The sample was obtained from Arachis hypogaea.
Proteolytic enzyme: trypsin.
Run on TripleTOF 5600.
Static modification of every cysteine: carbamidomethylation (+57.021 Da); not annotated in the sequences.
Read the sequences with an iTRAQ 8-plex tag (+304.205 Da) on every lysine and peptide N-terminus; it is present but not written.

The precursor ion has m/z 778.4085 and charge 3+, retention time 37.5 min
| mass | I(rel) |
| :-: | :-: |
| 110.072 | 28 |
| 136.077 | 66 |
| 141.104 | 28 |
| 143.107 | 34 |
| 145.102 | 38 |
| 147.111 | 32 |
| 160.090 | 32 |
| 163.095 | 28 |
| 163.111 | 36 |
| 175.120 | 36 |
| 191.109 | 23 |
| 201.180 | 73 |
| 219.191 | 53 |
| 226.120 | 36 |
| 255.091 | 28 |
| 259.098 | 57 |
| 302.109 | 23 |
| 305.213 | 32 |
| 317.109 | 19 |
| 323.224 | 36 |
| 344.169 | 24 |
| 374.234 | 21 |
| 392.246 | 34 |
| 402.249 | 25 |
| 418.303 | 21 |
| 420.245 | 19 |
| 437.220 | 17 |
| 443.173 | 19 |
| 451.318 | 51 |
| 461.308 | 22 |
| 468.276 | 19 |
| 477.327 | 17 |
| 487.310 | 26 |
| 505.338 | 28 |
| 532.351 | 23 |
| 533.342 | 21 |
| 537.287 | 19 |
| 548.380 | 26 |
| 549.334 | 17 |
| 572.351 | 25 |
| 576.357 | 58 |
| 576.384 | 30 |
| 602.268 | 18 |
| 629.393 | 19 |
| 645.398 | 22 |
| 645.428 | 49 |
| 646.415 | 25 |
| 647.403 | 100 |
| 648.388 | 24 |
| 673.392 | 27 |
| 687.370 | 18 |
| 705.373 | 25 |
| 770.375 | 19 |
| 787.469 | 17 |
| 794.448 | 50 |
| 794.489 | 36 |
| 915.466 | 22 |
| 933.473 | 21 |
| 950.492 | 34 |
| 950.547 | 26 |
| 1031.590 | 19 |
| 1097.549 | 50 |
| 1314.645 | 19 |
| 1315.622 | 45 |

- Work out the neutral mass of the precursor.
  It is 2332.204 Da, since (m/z − 1.00728) × 3 gives that value.

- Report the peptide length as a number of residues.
  Number of residues: 19.

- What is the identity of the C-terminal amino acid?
  Arginine [R].

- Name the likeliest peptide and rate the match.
  SLAAFPQGCFYNTAVGGLR (confidence 99%)

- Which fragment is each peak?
  175.120 (y1) | 402.249 (y4) | 572.351 (y6) | 673.392 (y7) | 950.492 (y9) | 1314.645 (y12) | 770.375 (y14++) | 392.246 (b1) | 505.338 (b2) | 576.357 (b3) | 647.403 (b4) | 933.473 (y9-NH3) | 487.310 (b2-H2O) | 629.393 (b4-H2O) | 477.327 (a2) | 548.380 (a3) | 443.173 (int PQGC) | 136.077 (Y immonium) | 305.213 (tag ion)